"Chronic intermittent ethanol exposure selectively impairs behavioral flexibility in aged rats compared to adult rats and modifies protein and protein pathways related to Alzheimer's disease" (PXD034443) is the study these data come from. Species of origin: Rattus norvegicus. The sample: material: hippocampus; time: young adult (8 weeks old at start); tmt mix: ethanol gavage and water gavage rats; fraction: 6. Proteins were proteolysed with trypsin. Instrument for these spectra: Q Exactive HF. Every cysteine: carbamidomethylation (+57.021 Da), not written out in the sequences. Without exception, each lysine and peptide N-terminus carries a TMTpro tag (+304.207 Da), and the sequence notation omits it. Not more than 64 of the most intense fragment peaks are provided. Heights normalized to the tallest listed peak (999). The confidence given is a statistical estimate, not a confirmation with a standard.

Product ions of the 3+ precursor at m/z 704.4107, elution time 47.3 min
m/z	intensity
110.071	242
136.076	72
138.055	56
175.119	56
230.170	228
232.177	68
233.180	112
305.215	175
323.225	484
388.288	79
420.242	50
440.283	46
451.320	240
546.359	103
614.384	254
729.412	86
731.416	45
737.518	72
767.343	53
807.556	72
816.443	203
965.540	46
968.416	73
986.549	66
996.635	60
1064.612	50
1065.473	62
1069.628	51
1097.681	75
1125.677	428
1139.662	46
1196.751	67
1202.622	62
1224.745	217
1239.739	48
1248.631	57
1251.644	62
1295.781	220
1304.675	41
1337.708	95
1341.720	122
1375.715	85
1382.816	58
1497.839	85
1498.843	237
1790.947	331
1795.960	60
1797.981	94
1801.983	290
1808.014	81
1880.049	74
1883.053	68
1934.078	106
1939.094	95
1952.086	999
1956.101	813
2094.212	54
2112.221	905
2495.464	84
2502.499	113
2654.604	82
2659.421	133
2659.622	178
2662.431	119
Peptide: KATSEVASDYK
Match confidence: firm
Competing matches: none in contention
PTMs: only the fixed ones; Elemental formula: C75[13C]21H158N16[15N]6O29; Calculated monoisotopic mass: 2110.2092 Da; Precursor error: +0.5 ppm; Cleavages seen: 9 of 10; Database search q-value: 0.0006; Neutral mass: 2110.210 Da; Specificity: one end was not made by the enzyme; Order taken from the database: A2-T3
Peak annotations:
451.320,y1
614.384,y2
729.412,y3
816.443,y4
986.549,y6
1202.622,y8
737.518,b1
996.635,b4
1125.677,b5
1224.745,b6
1295.781,b7
1382.816,b8
1497.839,b9
1097.681,a5
1196.751,a6
136.076,immonium Y
305.215,tag ion